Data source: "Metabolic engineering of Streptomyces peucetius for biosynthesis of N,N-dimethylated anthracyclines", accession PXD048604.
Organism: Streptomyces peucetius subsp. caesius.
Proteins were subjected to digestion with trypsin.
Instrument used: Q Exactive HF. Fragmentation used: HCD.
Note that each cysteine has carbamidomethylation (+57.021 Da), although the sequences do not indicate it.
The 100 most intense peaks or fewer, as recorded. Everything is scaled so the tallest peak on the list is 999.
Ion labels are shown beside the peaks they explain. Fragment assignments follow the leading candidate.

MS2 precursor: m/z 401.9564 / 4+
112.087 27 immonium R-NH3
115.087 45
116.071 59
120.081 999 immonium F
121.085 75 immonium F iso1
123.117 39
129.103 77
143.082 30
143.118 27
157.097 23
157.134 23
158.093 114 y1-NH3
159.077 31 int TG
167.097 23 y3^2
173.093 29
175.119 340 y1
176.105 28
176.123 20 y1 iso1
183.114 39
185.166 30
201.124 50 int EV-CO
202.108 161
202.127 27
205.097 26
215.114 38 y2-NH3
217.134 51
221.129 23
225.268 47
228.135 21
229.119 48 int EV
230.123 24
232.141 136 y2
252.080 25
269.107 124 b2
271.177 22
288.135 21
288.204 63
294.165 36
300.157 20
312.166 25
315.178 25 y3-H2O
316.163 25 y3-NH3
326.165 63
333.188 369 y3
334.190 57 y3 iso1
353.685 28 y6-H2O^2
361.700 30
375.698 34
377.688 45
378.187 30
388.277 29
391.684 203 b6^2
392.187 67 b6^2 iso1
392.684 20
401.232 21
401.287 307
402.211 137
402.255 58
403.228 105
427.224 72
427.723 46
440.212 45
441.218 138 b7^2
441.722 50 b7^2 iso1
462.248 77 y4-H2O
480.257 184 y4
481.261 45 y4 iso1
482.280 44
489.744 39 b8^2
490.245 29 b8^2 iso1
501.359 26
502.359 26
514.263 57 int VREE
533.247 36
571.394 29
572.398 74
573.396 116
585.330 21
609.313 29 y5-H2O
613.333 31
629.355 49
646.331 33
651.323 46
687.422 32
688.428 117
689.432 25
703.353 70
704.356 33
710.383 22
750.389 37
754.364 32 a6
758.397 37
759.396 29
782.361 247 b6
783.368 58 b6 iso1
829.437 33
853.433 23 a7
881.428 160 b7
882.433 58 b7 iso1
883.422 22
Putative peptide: MHVREEVPFFTGR
Estimated probability: 99%
Formula: C72H109N21O19S | Theoretical neutral mass: 1603.7929 Da | Error: +2.2 ppm | Measured neutral mass: 1603.796 Da
Looks chimeric with: FGVAAEFGHIR, 3+, precursor 401.88. Ions: 205.10 = b2 | 288.20 = y2 | 482.28 = y4 | 629.36 = y5 | 758.40 = y6 | 829.44 = y7